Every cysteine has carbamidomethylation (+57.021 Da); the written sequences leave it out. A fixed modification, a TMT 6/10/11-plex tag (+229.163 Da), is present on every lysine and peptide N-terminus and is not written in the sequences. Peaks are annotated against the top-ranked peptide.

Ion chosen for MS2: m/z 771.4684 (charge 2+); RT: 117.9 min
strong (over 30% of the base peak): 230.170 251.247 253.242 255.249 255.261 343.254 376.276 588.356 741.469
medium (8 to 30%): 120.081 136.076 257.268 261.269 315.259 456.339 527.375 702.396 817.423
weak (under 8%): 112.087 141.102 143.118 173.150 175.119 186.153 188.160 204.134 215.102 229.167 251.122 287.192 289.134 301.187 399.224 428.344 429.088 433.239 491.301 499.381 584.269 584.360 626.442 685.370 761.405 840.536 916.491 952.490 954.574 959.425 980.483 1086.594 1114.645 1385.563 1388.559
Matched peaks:
376.276: y1
491.301: y2
588.356: y3
702.396: y4
916.491: y6
1086.594: y8
343.254: b1
456.339: b2
527.375: b3
626.442: b4
741.469: b5
840.536: b6
954.574: b7
685.370: y4-17
315.259: a1
428.344: a2
499.381: a3
399.224: internal IAVD
230.170: tag ion
Proposed sequence: IIAVDVNPDK
P(correct): 99%
Other candidates: n/a
Molecular formula: C64[13C]8H122N14[15N]2O20
Theoretical neutral mass: 1540.9230 Da
Intensity explained: 43%
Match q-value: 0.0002
From protein: Alcohol dehydrogenase 1-like (A0A3Q2GMK4)
Residues: 221-230
Taxon: Cyprinodon variegatus

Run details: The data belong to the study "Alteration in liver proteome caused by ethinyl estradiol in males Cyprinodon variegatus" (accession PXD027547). The sample was prepared from Cyprinodon variegatus. Experimental condition: run type: fraction series; material: liver; sex: male; TMT mix: 5 ethinyl estradiol 100 ng/L pools and 5 solvent control (DMSO) pools; time: 7 days exposure. The sample was digested using trypsin. Acquired on LTQ Orbitrap Elite.